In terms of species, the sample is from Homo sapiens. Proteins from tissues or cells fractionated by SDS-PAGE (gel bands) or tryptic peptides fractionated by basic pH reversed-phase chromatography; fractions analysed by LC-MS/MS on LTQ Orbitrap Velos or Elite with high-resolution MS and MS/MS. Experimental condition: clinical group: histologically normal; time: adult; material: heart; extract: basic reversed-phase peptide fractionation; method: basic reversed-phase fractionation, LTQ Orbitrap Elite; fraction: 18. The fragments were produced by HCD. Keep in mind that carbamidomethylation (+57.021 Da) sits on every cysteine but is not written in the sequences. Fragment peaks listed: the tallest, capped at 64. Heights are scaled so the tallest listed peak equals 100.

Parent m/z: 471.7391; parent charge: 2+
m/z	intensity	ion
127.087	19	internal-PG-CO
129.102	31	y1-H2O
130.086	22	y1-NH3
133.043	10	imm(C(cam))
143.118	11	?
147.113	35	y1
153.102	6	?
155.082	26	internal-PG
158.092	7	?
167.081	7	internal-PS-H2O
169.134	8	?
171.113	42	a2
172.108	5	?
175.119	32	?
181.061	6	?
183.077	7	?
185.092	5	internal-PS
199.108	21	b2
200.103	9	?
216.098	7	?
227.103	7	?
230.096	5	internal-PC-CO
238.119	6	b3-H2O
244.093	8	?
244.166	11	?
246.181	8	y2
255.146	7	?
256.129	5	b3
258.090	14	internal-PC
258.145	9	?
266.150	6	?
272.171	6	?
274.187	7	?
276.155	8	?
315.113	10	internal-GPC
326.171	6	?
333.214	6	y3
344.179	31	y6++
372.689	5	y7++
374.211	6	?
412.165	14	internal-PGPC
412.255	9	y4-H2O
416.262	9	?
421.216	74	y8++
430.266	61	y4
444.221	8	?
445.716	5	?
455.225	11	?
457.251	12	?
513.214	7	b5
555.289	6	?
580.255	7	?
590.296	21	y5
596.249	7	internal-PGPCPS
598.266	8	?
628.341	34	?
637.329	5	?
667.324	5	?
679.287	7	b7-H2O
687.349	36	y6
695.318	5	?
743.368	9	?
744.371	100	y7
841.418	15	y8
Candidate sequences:
1. TPGPCPSVK	high
Theoretical neutral mass: 941.4641 Da; Error: -0.4 ppm; Matched intensity: 69%; Cleavages seen: 8 of 8; Protein: Titin (TTN, Q8WZ42); Residues: 30464-30472; Organism: Homo sapiens; Measured neutral mass: 941.464 Da; Order not shown by the fragments: none